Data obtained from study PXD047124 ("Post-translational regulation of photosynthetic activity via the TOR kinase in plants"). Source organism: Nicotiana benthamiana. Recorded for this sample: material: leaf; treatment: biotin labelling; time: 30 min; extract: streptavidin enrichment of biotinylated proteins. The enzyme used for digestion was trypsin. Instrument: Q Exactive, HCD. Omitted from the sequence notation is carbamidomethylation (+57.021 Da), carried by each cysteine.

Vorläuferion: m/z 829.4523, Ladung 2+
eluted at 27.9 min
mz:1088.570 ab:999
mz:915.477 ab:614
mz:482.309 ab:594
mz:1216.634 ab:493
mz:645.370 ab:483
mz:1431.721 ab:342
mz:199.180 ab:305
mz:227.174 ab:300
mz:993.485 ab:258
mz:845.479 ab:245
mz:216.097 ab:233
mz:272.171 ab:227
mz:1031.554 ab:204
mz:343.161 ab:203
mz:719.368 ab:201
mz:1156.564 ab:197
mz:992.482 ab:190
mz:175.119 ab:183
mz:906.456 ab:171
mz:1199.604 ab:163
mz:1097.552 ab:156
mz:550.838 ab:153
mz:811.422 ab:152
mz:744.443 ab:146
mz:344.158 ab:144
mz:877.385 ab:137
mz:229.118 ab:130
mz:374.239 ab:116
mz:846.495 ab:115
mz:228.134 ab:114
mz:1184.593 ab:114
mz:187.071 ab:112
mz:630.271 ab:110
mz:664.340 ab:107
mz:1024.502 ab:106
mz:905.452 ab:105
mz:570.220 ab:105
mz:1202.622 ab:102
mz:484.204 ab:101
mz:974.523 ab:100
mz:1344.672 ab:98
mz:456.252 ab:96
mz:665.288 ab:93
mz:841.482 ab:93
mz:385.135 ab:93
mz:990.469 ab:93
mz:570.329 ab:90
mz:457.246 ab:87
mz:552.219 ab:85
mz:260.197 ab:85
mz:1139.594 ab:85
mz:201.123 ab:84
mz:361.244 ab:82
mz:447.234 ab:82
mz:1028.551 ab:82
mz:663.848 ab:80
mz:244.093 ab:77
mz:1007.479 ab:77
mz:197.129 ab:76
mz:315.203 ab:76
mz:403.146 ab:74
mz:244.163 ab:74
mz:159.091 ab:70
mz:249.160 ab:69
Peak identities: y1+ +R = 175.119 | y2+ +P = 272.171 | y4+ +PL = 482.309 | y5+ +Y = 645.370 | y6+ +V = 744.443 | y7+ +T = 845.479 | y8+ +E = 974.523 | y9+ +G = 1031.554 | y10+ +G = 1088.570 | y11+ +Q = 1216.634 | y12+ +Q = 1344.672 | y13+ +S = 1431.721 | b2+ +IL = 227.174 | b5+ +SQQ = 570.329 | y11-NH3+ = 1199.604 | y12-H2O++ = 663.848 | y12-NH3++ = 664.340 | a2+ = 199.180 | int(GE) = 187.071 | int(LS) = 201.123 | int(SQ) = 216.097 | int(GGE) = 244.093 | int(SQQ) = 344.158
Proposed peptides:
- ILSQQGGETVYPLPR | 0.99
Mass error: +3.9 ppm
Matched intensity: 53%
Backbone bonds with an ion: 12 of 14
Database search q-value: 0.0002
Measured neutral mass: 1656.890 Da
Order not shown by the fragments: P12-L13